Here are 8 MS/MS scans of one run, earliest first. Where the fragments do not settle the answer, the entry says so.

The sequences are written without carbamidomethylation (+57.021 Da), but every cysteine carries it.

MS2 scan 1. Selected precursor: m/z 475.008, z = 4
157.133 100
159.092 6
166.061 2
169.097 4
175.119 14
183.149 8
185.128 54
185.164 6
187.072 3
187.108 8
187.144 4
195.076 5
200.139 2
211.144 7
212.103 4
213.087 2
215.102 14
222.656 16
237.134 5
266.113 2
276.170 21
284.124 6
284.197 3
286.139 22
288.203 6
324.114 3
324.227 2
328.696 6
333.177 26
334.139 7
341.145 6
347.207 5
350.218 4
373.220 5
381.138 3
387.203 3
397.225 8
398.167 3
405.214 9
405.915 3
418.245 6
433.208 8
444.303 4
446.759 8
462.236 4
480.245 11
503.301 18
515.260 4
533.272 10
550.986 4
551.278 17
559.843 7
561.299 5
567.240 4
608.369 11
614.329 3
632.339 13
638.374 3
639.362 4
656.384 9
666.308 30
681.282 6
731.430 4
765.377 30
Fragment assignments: y1 (175.119), y3 (444.303), y3++ (222.656), y5 (656.384), y5++ (328.696), y6++ (397.225), y7++ (446.759), y8++ (503.301), y9++ (559.843), y10++ (608.369), y10+++ (405.915), b2 (212.103), b3 (341.145), b4 (398.167), b7 (681.282), y5-H2O (638.374), y5-NH3 (639.362), b2-NH3 (195.076), b4-NH3 (381.138), int(PEG-H2O) (266.113), int(PEG) (284.124), int(PLI) (324.227), int(IVH) (350.218), int(PEGPAD) (567.240)
Best match: NPEGPADPLIVHPDIRR at M+1
How sure: firm
Explained intensity: 24%
Cleavages seen: 11 of 16

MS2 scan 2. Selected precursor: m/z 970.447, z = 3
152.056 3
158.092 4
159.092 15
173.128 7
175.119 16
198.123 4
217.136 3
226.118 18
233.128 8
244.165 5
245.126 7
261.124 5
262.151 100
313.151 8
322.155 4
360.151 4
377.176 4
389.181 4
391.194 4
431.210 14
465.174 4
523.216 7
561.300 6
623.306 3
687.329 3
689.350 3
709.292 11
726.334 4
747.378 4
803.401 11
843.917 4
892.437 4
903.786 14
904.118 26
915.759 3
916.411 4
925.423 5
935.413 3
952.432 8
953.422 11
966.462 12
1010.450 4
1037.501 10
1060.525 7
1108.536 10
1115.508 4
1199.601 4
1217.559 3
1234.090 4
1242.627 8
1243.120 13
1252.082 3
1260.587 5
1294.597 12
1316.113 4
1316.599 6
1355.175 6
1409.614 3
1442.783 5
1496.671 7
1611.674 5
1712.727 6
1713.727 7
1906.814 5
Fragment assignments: y1 (175.119), y3 (391.194), y5 (561.300), y6 (689.350), y7 (803.401), y8 (966.462), y9 (1037.501), y10 (1108.536), y12 (1294.597), y13 (1409.614), y14 (1496.671), y15 (1611.674), y16 (1712.727), y18 (1906.814), y19++ (1010.450), y24++ (1260.587), y26+++ (915.759), b2 (261.124), b3 (389.181), y1-NH3 (158.092), y21-NH3++ (1115.508), y24-NH3++ (1252.082), y25-NH3++ (1316.113), a2 (233.128), int(PQS) (313.151), y16 isotope (1713.727)
Best match: YPQSSVQVIGHTDSDGEAAYNQGLSER at M+1
How sure: tentative
Other contenders: YPQSSVQ[+0.9840]VIGHTDSDGEAAYNQGLSER - speculative
Either deamidation, or the instrument picked a heavier isotope.

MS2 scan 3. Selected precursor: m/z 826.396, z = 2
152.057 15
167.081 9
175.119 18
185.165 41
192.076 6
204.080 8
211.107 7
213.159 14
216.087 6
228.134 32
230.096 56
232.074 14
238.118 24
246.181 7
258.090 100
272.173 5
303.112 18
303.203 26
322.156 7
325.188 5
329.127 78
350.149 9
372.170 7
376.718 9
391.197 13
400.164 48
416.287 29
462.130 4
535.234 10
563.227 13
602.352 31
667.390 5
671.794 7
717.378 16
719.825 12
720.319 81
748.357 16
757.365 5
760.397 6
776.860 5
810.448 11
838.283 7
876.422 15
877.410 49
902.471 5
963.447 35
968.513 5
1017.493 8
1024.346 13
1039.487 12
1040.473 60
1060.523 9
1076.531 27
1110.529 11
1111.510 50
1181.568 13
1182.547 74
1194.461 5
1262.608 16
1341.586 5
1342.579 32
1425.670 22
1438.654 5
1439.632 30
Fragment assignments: y2 (246.181), y3 (303.203), y4 (416.287), y6 (602.352), y7 (717.378), y8 (877.410), y9 (1040.473), y10 (1111.510), y11 (1182.547), y12 (1342.579), y12++ (671.794), y13 (1439.632), y13++ (720.319), y14++ (776.860), b2 (213.159), b7-H2O (757.365), a2 (185.165), int(CA-CO) (204.080), int(PC-CO) (230.096), int(CA) (232.074), int(PC) (258.090), int(CAA) (303.112), int(PCA) (329.127), int(PCAA) (400.164), int(CN[+0.9840]GE) (462.130), int(PCAAY) (563.227)
Best match: VLPCAAYCN[+0.9840]GELGVK
How sure: firm
Explained intensity: 67%
Cleavages seen: 12 of 14

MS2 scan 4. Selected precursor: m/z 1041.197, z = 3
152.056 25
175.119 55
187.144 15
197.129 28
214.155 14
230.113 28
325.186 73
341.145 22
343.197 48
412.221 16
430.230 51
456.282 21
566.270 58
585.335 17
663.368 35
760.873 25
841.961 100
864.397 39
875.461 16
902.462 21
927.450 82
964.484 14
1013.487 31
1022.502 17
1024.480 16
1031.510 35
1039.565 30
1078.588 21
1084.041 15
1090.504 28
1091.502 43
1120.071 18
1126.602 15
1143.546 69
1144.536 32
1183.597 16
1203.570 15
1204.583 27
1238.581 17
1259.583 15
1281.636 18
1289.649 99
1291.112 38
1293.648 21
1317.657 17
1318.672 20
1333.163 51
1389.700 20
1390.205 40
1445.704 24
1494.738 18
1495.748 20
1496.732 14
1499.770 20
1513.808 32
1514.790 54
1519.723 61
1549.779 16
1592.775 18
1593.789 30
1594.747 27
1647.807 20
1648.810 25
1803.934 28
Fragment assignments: y6 (864.397), y10 (1293.648), y12 (1519.723), y13 (1647.807), y15 (1803.934), y15++ (902.462), y18++ (1084.041), y20++ (1183.597), y22++ (1289.649), y23++ (1333.163), y24++ (1389.700), b3 (343.197), b4 (456.282), b11 (1204.583), b12 (1317.657), y26-NH3++ (1495.748), b2-H2O (197.129), b3-H2O (325.186), b10-NH3 (1024.480), b21-H2O++ (1120.071), a2 (187.144), int(PDQ) (341.145), int(KPEG) (412.221), int(TQLS) (430.230), y24++ isotope (1390.205), y13 isotope (1648.810)
Best match: LTQLSPDQASYIGVKPEGPFKPEHYRY at M+1
How sure: good
Explained intensity: 42%
Cleavages seen: 11 of 26

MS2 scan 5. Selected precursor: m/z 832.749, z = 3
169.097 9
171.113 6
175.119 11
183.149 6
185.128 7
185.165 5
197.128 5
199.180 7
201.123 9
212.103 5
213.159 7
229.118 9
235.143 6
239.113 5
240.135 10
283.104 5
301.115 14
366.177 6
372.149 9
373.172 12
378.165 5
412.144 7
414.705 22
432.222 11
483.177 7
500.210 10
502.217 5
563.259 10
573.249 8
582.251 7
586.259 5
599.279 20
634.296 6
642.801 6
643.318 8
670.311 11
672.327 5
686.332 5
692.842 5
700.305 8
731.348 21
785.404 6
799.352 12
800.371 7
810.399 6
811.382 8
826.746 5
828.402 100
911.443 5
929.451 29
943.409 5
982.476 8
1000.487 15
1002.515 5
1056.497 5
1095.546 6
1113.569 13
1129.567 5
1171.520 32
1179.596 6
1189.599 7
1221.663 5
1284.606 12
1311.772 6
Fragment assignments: y5 (432.222), y6 (563.259), y7 (634.296), y8 (731.348), y8++ (366.177), y9 (828.402), y9++ (414.705), y10 (929.451), y11 (1000.487), y12 (1113.569), b3 (301.115), b4 (372.149), b5 (500.210), b6 (599.279), b7 (670.311), b8 (799.352), b10 (943.409), b11 (1056.497), b12 (1171.520), b13 (1284.606), y9-NH3 (811.382), y10-H2O (911.443), y11-H2O (982.476), y12-H2O (1095.546), b3-H2O (283.104), b5-NH3 (483.177), b6-NH3 (582.251), parent-H2O+++ (826.746), int(PA) (169.097), int(VA) (171.113), int(LA) (185.128), int(LV-CO) (185.165), int(LD-CO) (201.123), int(LV) (213.159), int(LD) (229.118), int(SGLD) (373.172)
Best match: N[+0.9840]GQAQVAESGLDLVLATPPAMGGNGK
How sure: good
Explained intensity: 73%
Cleavages seen: 18 of 25

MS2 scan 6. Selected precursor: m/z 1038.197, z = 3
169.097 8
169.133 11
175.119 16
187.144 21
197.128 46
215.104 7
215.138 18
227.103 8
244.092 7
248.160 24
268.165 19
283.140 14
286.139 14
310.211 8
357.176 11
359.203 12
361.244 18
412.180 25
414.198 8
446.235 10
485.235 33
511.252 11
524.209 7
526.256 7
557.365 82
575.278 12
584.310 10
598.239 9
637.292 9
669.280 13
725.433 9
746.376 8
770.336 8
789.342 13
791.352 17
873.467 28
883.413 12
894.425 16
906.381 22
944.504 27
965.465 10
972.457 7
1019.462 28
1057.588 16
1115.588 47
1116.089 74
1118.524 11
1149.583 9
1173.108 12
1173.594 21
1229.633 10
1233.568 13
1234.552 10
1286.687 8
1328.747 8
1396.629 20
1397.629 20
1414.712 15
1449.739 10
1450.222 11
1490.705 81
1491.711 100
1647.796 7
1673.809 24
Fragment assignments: y2 (248.160), y3 (361.244), y5 (557.365), y9 (873.467), y10 (944.504), y11 (1057.588), y14 (1328.747), y22++ (1115.588), y23++ (1173.108), y24++ (1229.633), y30++ (1449.739), b2 (215.138), b10 (883.413), b2-H2O (197.128), b3-H2O (268.165), b8-H2O (637.292), a2 (187.144), int(PA) (169.097), int(PVI) (310.211), int(GALD) (357.176), y22++ isotope (1116.089)
Best match: LTAGSN[-17.0265]GALDPADFDRTVGTLLAGGSDPVITK
How sure: speculative

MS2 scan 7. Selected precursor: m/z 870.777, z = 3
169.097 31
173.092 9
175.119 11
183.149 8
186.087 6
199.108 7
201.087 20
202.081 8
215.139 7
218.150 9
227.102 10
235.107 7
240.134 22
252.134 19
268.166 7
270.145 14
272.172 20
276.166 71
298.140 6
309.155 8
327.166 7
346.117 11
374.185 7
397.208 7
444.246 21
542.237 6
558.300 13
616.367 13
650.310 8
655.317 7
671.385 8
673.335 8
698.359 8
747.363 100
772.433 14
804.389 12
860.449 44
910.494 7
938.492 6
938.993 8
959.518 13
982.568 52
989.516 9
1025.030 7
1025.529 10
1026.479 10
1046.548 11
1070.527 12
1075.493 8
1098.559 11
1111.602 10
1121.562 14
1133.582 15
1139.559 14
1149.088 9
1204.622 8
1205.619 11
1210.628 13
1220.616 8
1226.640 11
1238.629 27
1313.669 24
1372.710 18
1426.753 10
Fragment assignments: y1 (175.119), y2 (276.166), y6 (650.310), y7 (747.363), y7++ (374.185), y8 (860.449), y9 (959.518), y10 (1046.548), y11 (1133.582), y12 (1204.622), y14 (1372.710), y20++ (1025.030), y21++ (1098.559), y22++ (1149.088), y23++ (1205.619), b2 (201.087), b9 (1026.479), b10 (1139.559), b11 (1238.629), b4-H2O (397.208), b10-H2O (1121.562), b11-H2O (1220.616), a2 (173.092), a11 (1210.628), int(PA) (169.097), int(LT) (215.139), int(PAA) (240.134), int(VPA) (268.166), int(PAAS) (327.166), y20++ isotope (1025.529)
Best match: EALTFDDVLLVPAASSVLPSTADTR and a sodium ion in place of a proton (+21.982 Da), position not fixed by the fragments
How sure: good

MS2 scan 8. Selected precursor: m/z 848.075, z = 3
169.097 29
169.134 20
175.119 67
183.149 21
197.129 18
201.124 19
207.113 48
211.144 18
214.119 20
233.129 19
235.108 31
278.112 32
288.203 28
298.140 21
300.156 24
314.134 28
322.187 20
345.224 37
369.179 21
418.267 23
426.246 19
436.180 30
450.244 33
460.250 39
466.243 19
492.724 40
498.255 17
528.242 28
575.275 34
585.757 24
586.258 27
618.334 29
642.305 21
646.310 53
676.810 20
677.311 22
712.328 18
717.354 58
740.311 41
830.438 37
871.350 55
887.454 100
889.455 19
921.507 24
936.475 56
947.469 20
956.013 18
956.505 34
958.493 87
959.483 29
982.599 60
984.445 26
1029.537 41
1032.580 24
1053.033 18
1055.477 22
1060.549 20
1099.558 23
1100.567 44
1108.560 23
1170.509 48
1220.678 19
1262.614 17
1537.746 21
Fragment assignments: y1 (175.119), y3 (345.224), y4 (460.250), y5 (575.275), y6 (646.310), y7 (717.354), y8 (830.438), y9 (887.454), y10 (958.493), y11 (1029.537), y12 (1100.567), b7 (740.311), b8 (871.350), b8++ (436.180), b9 (984.445), b9++ (492.724), b10 (1055.477), b10++ (528.242), b11 (1170.509), b11++ (585.757), b12++ (642.305), b13-H2O++ (676.810), b13-NH3++ (677.311), b14-H2O++ (712.328), int(LS) (201.124), int(AAA) (214.119), int(LAD) (300.156), b11++ isotope (586.258)
Best match: HNAMSAQMLADLSAAAAGLAADDAVR at M+1
How sure: firm
Explained intensity: 54%
Cleavages seen: 17 of 25

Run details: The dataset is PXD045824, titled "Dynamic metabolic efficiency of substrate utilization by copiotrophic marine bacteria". The study covers Alteromonas macleodii and Ruegeria pomeroyi DSS-3. The proteins had been digested by trypsin. The spectra were recorded on Orbitrap Fusion.